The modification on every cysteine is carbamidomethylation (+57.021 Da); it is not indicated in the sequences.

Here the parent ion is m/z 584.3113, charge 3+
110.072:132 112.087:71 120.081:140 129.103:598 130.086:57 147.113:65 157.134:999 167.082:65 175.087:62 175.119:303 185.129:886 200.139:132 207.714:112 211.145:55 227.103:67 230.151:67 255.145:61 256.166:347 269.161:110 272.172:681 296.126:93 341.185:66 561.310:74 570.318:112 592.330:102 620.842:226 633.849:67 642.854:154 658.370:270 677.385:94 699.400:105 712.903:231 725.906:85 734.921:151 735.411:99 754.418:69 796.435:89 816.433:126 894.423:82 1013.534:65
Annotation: 175.119 [y1], 272.172 [y2], 894.423 [y7], 185.129 [b2], 256.166 [b3], 255.145 [y2-NH3], 592.330 [y11-H3PO4++], 642.854 [y12-H3PO4++], 734.921 [y14-H3PO4++], 157.134 [a2], 230.151 [internal TK], 112.087 [imm. R-NH3], 735.411 [y14-H3PO4++ 13C]
Shortlist:
#1 ALALTSATKPTRTS[+79.9663]PR | 0.85
#2 ALALTS[+79.9663]ATKPTRTSPR | 0.05
Localization is not certain.
Mods: phosphorylation on S14
Error: -1.0 ppm

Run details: Organism: Neurospora crassa. Recorded for this sample: strain: FGSC 2489; genotype: wild type; medium: Vogel's salts, pre-grown on 2% sucrose; treatment: D-xylose; dose: 2 mM; time: 2 minute; extract: IMAC phosphopeptide enrichment. The data come from Q Exactive.